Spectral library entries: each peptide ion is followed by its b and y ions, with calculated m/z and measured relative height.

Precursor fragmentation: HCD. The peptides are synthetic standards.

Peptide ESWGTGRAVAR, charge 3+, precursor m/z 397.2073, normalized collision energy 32
```text
m/z=175.12 height=14.0 id=y1
m/z=217.08 height=0.9 id=b2
m/z=246.16 height=2.2 id=y2
m/z=286.68 height=0.6 id=y5++
m/z=315.20 height=8.3 id=y6++
m/z=345.22 height=2.0 id=y3
m/z=365.72 height=14.1 id=y7++
m/z=394.23 height=100.0 id=y8++
m/z=416.26 height=6.3 id=y4
m/z=487.27 height=33.9 id=y9++
m/z=530.79 height=13.0 id=y10++
```

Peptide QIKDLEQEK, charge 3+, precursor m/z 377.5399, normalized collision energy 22
```text
m/z=147.11 height=48.1 id=y1
m/z=202.61 height=10.7 id=y3++
m/z=242.15 height=4.4 id=b2
m/z=243.14 height=4.0 id=b4++
m/z=267.13 height=5.7 id=y4++
m/z=276.16 height=31.9 id=y2
m/z=299.68 height=2.1 id=b5++
m/z=323.67 height=11.7 id=y5++
m/z=364.20 height=4.9 id=b6++
m/z=370.24 height=1.8 id=b3
m/z=381.19 height=0.5 id=y6++
m/z=404.21 height=100.0 id=y3
m/z=445.23 height=85.2 id=y7++
m/z=485.27 height=5.4 id=b4
m/z=492.75 height=25.4 id=b8++
m/z=501.78 height=34.1 id=y8++
m/z=533.26 height=78.4 id=y4
m/z=646.34 height=16.2 id=y5
m/z=727.40 height=4.4 id=b6
m/z=761.37 height=21.7 id=y6
m/z=889.46 height=2.6 id=y7
```

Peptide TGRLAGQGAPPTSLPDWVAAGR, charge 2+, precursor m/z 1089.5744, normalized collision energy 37
```text
m/z=159.08 height=3.0 id=b2
m/z=175.12 height=17.6 id=y1
m/z=232.14 height=5.3 id=y2
m/z=303.18 height=6.1 id=y3
m/z=315.18 height=8.7 id=b3
m/z=374.21 height=13.3 id=y4
m/z=473.28 height=5.9 id=y5
m/z=499.30 height=2.8 id=b5
m/z=556.32 height=3.2 id=b6
m/z=659.36 height=100.0 id=y6
m/z=683.86 height=9.3 id=y13++
m/z=684.38 height=6.6 id=b7
m/z=741.40 height=4.9 id=b8
m/z=774.39 height=3.9 id=y7
m/z=812.44 height=32.8 id=b9
m/z=871.44 height=15.6 id=y8
m/z=984.53 height=7.8 id=y9
m/z=1071.56 height=8.3 id=y10
m/z=1194.62 height=6.1 id=b13
m/z=1269.66 height=8.6 id=y12
m/z=1307.71 height=13.6 id=b14
m/z=1366.71 height=35.9 id=y13
m/z=1437.75 height=3.3 id=y14
m/z=1494.77 height=8.6 id=y15
m/z=1519.79 height=35.5 id=b16
m/z=1750.89 height=3.0 id=y18
m/z=1863.97 height=3.5 id=y19
```

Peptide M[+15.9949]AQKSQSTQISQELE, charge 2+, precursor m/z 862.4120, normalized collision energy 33
```text
m/z=148.06 height=81.7 id=y1
m/z=219.08 height=34.1 id=b2
m/z=261.14 height=76.8 id=y2
m/z=347.14 height=66.0 id=b3
m/z=389.18 height=5.6 id=b7++
m/z=390.19 height=21.9 id=y3
m/z=439.71 height=14.3 id=b8++
m/z=475.23 height=20.2 id=b4
m/z=503.73 height=99.4 id=b9++
m/z=518.25 height=10.5 id=y4
m/z=560.28 height=53.7 id=b10++
m/z=562.27 height=19.4 id=b5
m/z=603.79 height=33.9 id=b11++
m/z=605.28 height=18.2 id=y5
m/z=667.82 height=18.4 id=b12++
m/z=690.32 height=75.6 id=b6
m/z=718.36 height=8.3 id=y6
m/z=732.34 height=51.0 id=b13++
m/z=777.36 height=29.3 id=b7
m/z=878.40 height=31.5 id=b8
m/z=1006.46 height=100.0 id=b9
m/z=1119.55 height=75.0 id=b10
m/z=1206.58 height=24.4 id=b11
m/z=1334.64 height=8.5 id=b12
m/z=1463.68 height=6.9 id=b13
```

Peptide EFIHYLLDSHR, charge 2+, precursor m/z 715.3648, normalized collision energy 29
```text
m/z=175.12 height=22.6 id=y1
m/z=277.12 height=37.3 id=b2
m/z=390.20 height=3.9 id=b3
m/z=399.21 height=48.6 id=y3
m/z=452.24 height=2.2 id=y7++
m/z=514.24 height=19.3 id=y4
m/z=520.77 height=96.4 id=y8++
m/z=527.26 height=27.4 id=b4
m/z=577.31 height=25.1 id=y9++
m/z=627.32 height=24.3 id=y5
m/z=628.31 height=3.5 id=b10++
m/z=650.84 height=7.9 id=y10++
m/z=690.32 height=21.3 id=b5
m/z=740.40 height=61.0 id=y6
m/z=803.41 height=8.2 id=b6
m/z=903.47 height=100.0 id=y7
m/z=916.49 height=2.9 id=b7
m/z=1031.52 height=8.8 id=b8
m/z=1040.53 height=53.2 id=y8
m/z=1118.55 height=2.6 id=b9
m/z=1153.61 height=4.4 id=y9
```

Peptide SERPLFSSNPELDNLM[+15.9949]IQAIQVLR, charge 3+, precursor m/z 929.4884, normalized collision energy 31
```text
m/z=175.12 height=31.6 id=y1
m/z=288.20 height=20.9 id=y2
m/z=373.18 height=20.7 id=b3
m/z=387.27 height=21.7 id=y3
m/z=509.75 height=4.1 id=b9++
m/z=515.33 height=49.2 id=y4
m/z=544.32 height=2.2 id=y9++
m/z=558.28 height=9.7 id=b10++
m/z=583.32 height=8.2 id=b5
m/z=622.80 height=10.4 id=b11++
m/z=628.41 height=37.1 id=y5
m/z=679.34 height=6.7 id=b12++
m/z=699.45 height=67.3 id=y6
m/z=730.39 height=18.8 id=b6
m/z=793.88 height=11.3 id=b14++
m/z=817.42 height=13.2 id=b7
m/z=827.51 height=95.0 id=y7
m/z=850.42 height=23.5 id=b15++
m/z=884.98 height=4.6 id=y15++
m/z=904.45 height=16.3 id=b8
m/z=923.94 height=3.4 id=b16++
m/z=940.59 height=80.3 id=y8
m/z=1018.50 height=100.0 id=b9
m/z=1080.03 height=2.8 id=b19++
m/z=1087.63 height=46.9 id=y9
m/z=1115.55 height=2.4 id=b10
m/z=1200.71 height=7.5 id=y10
m/z=1244.59 height=33.8 id=b11
m/z=1314.76 height=6.8 id=y11
m/z=1357.67 height=11.9 id=b12
m/z=1429.78 height=11.7 id=y12
m/z=1472.70 height=15.9 id=b13
m/z=1542.87 height=5.4 id=y13
m/z=1586.74 height=9.1 id=b14
m/z=1699.83 height=3.1 id=b15
```

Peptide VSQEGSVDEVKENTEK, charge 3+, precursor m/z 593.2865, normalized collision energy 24
```text
m/z=147.11 height=0.9 id=y1
m/z=187.11 height=23.8 id=b2
m/z=315.17 height=2.8 id=b3
m/z=424.23 height=3.9 id=y7++
m/z=444.21 height=8.1 id=b4
m/z=488.75 height=2.3 id=y8++
m/z=491.25 height=0.5 id=y4
m/z=546.26 height=4.6 id=y9++
m/z=595.80 height=7.5 id=y10++
m/z=620.29 height=2.0 id=y5
m/z=639.31 height=7.7 id=y11++
m/z=667.83 height=70.8 id=y12++
m/z=732.35 height=80.7 id=y13++
m/z=748.38 height=2.4 id=y6
m/z=796.38 height=60.6 id=y14++
m/z=839.89 height=100.0 id=y15++
m/z=847.45 height=0.6 id=y7
m/z=976.49 height=0.8 id=y8
m/z=1091.52 height=2.0 id=y9
```